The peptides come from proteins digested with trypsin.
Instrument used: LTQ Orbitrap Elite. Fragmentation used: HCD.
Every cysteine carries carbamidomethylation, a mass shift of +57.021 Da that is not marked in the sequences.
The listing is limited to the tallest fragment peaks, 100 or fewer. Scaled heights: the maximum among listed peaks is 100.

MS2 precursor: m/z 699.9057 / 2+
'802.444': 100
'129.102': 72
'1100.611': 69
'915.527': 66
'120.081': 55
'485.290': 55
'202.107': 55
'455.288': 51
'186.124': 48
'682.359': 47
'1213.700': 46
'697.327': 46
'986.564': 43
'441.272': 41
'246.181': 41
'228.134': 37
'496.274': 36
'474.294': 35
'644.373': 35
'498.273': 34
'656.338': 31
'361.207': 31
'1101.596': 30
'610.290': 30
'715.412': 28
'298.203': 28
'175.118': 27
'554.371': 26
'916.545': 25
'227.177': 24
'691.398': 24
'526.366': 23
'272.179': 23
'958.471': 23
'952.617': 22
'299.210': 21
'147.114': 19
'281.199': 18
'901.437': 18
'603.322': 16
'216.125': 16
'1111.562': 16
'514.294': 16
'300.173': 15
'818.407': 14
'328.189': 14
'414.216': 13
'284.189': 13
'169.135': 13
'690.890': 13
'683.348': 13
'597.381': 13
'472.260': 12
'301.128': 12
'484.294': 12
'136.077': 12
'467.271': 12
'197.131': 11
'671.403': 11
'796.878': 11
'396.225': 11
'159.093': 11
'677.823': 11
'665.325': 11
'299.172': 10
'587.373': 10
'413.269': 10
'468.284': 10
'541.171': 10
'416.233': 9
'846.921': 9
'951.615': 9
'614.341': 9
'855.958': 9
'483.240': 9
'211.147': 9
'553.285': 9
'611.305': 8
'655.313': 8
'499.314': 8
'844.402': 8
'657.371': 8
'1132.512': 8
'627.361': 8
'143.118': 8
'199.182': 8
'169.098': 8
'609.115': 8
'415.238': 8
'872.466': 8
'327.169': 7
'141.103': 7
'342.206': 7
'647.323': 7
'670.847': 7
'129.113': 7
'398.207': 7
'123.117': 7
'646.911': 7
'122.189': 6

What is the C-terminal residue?
Arginine, symbol R.

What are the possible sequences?
GKLNALSAGAEIVR, almost certain, 99%

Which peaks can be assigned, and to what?
y1 (175.118), y6 (644.373), y7 (715.412), y8 (802.444), y9 (915.527), y10 (986.564), y11 (1100.611), y12 (1213.700), y13++ (671.403), b2 (186.124), b3 (299.210), b5 (484.294), b6 (597.381), b2-NH3 (169.098), b3-H2O (281.199), b4-NH3 (396.225), parent-H2O++ (690.890), parent-NH3++ (691.398), int LNA (299.172), int EIV (342.206), immonium R (129.113)

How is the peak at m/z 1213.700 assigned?
The peak at m/z 1213.700 comes from y12, that is, the last 12 residues (LNALSAGAEIVR), charge 1+.

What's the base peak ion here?
The signal at m/z 802.444 is annotated y8: the last 8 residues (SAGAEIVR), charge 1+.